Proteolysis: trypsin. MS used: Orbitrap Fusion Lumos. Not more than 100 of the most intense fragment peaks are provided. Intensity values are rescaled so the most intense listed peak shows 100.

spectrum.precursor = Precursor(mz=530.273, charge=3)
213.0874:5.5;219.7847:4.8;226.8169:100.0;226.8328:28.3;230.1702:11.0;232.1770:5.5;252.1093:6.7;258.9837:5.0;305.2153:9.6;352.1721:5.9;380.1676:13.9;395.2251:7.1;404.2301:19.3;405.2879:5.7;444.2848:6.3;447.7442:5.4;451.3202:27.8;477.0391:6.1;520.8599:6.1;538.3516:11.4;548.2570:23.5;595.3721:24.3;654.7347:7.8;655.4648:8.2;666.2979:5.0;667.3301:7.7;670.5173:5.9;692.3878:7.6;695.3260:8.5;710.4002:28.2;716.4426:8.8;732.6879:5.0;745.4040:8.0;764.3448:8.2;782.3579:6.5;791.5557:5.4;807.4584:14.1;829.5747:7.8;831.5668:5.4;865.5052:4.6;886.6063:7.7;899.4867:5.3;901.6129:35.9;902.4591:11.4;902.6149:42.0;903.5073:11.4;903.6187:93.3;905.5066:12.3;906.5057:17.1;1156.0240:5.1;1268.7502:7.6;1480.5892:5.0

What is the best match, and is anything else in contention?
HNGAPAFSPDGSK[+304.2071], near certain

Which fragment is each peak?
710.4002  y4
451.3202  y1
595.3721  y3
548.2570  b6
404.2301  y5^2+
807.4584  y5
380.1676  b4
538.3516  y2
305.2153  tag ion
695.3260  b7
764.3448  b8-18
667.3301  a7
692.3878  y4-18
395.2251  y5-18^2+
252.1093  b2
782.3579  b8
352.1721  a4
447.7442  y6^2+

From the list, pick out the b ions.
b2, b4, b6, b7 and b8.